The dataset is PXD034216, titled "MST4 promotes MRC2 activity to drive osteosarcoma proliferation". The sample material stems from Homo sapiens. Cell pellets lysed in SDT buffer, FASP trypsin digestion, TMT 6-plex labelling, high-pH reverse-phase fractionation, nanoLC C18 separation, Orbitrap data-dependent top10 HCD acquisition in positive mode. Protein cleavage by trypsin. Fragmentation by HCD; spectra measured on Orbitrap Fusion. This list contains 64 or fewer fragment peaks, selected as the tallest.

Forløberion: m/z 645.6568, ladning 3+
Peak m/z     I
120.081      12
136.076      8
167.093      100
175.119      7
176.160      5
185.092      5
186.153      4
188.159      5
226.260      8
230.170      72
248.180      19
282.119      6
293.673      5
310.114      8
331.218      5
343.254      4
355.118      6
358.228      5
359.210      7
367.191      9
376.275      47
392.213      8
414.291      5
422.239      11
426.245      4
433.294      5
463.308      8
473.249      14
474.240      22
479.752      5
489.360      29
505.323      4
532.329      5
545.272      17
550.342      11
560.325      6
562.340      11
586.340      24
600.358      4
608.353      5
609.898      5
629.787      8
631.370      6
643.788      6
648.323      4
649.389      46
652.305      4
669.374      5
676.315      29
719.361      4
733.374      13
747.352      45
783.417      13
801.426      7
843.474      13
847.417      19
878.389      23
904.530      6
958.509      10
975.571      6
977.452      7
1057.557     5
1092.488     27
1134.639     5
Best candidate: [TMT6plex]-EDAMAMVDH[Carbamidomethyl]C[Carbamidomethyl]LK[TMT6plex]
Confidence: good
Calculated monoisotopic mass: 1933.9466 Da
Precursor error: +1.0 ppm
Matched intensity: 52%
Bond coverage: 11 of 11
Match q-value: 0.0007
Species: Homo sapiens
Order taken from the database: none
What each peak is: 230.170 is whole tag; 376.275 is y_1; 649.389 is y_3; 747.352 is b_5; 489.360 is y_2; 676.315 is b_4; 1092.488 is b_8; 878.389 is b_6; 474.240 is b_2; 545.272 is b_3; 843.474 is y_4; 422.239 is y_4^2; 310.114 is int DH[Carbamidomethyl]; 359.210 is b_1; 977.452 is b_7; 643.788 is b_9^2; 282.119 is int DH[Carbamidomethyl]-CO; 355.118 is int H[Carbamidomethyl]C[Carbamidomethyl]; 331.218 is a_1; 479.752 is y_5^2; 1057.557 is y_6; 648.323 is a_4; 719.361 is a_5